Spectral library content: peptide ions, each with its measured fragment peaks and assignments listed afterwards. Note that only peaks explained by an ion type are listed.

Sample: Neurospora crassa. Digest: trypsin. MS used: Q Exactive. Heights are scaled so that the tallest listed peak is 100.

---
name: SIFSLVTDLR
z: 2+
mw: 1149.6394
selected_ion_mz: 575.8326
mzs: [120.081, 158.093, 173.129, 175.120, 183.113, 185.165, 201.124, 207.113, 213.160, 235.109, 288.204, 330.182, 504.276, 603.350, 716.433, 803.465, 950.533]
intensities: [100.0, 6.1, 73.5, 24.6, 5.2, 9.0, 35.0, 6.8, 5.6, 6.8, 59.2, 6.6, 10.8, 15.6, 12.4, 20.3, 29.4]
ann: ["F immonium", "y1-NH3+", "a2+", "y1+", "b2-H2O+", "int. LV-CO", "b2+", "int. FS-CO", "int. LV", "int. FS", "y2+", "b3-H2O+", "y4+", "y5+", "y6+", "y7+", "y8+"]
Confidence: probable, 90%

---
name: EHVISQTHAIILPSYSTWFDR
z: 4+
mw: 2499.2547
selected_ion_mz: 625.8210
mzs: [110.072, 120.081, 136.076, 157.098, 159.092, 175.120, 185.093, 249.099, 267.109, 366.178, 437.215, 457.729, 466.738, 493.248, 502.252, 549.792, 558.796, 615.338, 623.293, 724.340, 811.373]
intensities: [18.8, 62.5, 100.0, 13.0, 35.4, 44.7, 14.8, 22.5, 28.7, 19.3, 31.0, 15.0, 14.2, 23.8, 32.0, 12.9, 33.6, 13.3, 31.5, 18.4, 22.0]
ann: ["H immonium", "F immonium", "Y immonium", "int. PS-CO", "W immonium", "y1+", "int. PS", "b2-H2O+", "b2+", "b3+", "y3+", "b8-H2O++", "b8++", "b9-H2O++", "b9++", "b10-H2O++", "b10++", "b11++", "y4+", "y5+", "y6+"]
Confidence: secure, 99%